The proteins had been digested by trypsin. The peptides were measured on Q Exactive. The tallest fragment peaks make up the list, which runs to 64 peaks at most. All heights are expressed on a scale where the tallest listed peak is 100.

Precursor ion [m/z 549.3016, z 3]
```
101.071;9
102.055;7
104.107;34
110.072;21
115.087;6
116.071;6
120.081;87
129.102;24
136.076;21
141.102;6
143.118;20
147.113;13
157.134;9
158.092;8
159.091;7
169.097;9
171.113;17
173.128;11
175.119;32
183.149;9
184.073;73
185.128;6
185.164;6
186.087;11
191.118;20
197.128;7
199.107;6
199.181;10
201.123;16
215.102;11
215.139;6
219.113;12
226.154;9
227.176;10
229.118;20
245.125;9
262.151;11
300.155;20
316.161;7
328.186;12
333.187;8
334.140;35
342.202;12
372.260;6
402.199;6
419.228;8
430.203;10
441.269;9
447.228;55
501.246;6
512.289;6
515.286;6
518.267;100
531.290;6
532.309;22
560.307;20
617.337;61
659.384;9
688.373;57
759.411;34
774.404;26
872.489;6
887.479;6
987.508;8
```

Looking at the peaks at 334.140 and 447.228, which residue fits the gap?
The separation is 113.088, consistent with leucine or isoleucine (L/I) at residue mass 113.084.

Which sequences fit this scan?
FADLLVDLAAVANASR
Posterior probability: 99%
Other contenders: none

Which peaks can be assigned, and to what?
175.119 (y1), 262.151 (y2), 333.187 (y3), 518.267 (y5), 617.337 (y6), 688.373 (y7), 759.411 (y8), 872.489 (y9), 219.113 (b2), 334.140 (b3), 447.228 (b4), 560.307 (b5), 774.404 (b7), 887.479 (b8), 158.092 (y1-NH3), 245.125 (y2-NH3), 316.161 (y3-NH3), 430.203 (y4-NH3), 501.246 (y5-NH3), 191.118 (a2), 419.228 (a4), 532.309 (a5), 143.118 (internal AV-CO), 157.134 (internal LA-CO), 171.113 (internal AV), 185.128 (internal LA), 186.087 (internal AN), 199.181 (internal LL-CO), 201.123 (internal DL-CO), 215.102 (internal VD), 227.176 (internal LL), 229.118 (internal DL), 300.155 (internal ADL), 328.186 (internal LVD), 342.202 (internal DLL), 441.269 (internal DLLV), 120.081 (F immonium)

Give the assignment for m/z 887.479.
The peak at m/z 887.479 is assigned to b8, which represents the first 8 residues (FADLLVDL), charge 1+.

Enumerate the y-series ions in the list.
y1, y2, y3, y5, y6, y7, y8 and y9.